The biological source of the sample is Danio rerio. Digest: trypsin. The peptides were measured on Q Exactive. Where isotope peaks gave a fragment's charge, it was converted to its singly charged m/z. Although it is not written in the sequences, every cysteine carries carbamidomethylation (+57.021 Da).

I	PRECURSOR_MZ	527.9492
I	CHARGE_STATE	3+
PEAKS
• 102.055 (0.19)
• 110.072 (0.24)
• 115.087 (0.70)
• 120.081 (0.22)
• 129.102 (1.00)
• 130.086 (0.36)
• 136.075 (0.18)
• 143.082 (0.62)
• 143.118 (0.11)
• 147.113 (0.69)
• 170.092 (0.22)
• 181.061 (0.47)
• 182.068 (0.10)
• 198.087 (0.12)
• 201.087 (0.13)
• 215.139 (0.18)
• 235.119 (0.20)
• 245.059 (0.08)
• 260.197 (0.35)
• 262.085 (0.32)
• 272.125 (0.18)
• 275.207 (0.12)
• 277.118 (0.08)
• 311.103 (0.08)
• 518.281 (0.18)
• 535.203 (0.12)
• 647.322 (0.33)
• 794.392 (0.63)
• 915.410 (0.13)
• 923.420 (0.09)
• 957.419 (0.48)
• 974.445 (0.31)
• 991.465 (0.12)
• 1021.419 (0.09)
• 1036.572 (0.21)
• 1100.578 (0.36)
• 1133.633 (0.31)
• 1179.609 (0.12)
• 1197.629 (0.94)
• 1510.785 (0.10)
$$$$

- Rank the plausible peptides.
  AAELPHM(ox)DIEALKK (confidence 99%)

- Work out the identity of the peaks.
  129.102	y1-H2O
1197.629	y10
115.087	a2
147.113	y1
143.082	b2
130.086	y1-NH3
1100.578	y9
1133.633	y10-CH4SO
110.072	immonium H
1036.572	y9-CH4SO
102.055	immonium E
272.125	b3
275.207	y2
1179.609	y10-H2O
1510.785	y13

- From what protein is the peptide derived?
  Large ribosomal subunit protein uL1 (rpl10a, Q6PC69), residues 78 to 91.

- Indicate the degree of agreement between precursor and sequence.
  Since the calculated m/z is 527.9484, the error works out to +1.6 ppm.

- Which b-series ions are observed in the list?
  b2 and b3.

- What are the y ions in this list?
  y1, y2, y9, y10 and y13.